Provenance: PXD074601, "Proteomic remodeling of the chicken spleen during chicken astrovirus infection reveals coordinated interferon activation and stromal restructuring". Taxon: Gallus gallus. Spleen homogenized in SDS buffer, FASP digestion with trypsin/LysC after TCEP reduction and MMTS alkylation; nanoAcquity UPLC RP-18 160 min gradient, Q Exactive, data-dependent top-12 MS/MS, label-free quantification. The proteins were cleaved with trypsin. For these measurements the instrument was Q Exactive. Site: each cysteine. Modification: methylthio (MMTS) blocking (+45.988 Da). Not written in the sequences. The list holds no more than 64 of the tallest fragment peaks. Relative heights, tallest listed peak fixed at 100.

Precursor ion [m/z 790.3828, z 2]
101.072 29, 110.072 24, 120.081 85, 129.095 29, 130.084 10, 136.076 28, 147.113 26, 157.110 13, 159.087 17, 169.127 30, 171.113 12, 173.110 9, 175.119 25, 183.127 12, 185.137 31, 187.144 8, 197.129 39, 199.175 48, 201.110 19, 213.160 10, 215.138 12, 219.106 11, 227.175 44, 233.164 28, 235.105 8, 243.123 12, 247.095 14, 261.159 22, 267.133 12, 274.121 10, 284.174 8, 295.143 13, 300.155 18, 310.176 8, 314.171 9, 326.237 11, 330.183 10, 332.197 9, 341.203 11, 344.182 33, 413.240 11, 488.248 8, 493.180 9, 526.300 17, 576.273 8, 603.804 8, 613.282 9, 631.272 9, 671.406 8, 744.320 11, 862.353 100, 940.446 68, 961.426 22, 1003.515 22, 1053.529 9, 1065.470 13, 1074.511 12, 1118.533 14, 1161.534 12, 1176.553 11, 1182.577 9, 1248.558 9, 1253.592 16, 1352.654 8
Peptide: FLASSLVPQCPTDR (0.99)
Modifications: only the fixed ones
Elemental formula: C68H110N18O21S2
Monoisotopic mass: 1578.7534 Da
Mass error: -1.5 ppm
Backbone bonds with an ion: 8 of 13
Observed mass: 1578.751 Da
Order not fixed by the main ion series: F1-L2, P8-C10, P11-D13
Matched peaks:
ion	m/z
y1	175.119
y4	488.248
y7	862.353
y8	961.426
y9	1074.511
y10	1161.534
y11	1248.558
b2	261.159
b3	332.197
y1-H2O	157.110
a2	233.164
immonium Q	101.072
immonium F	120.081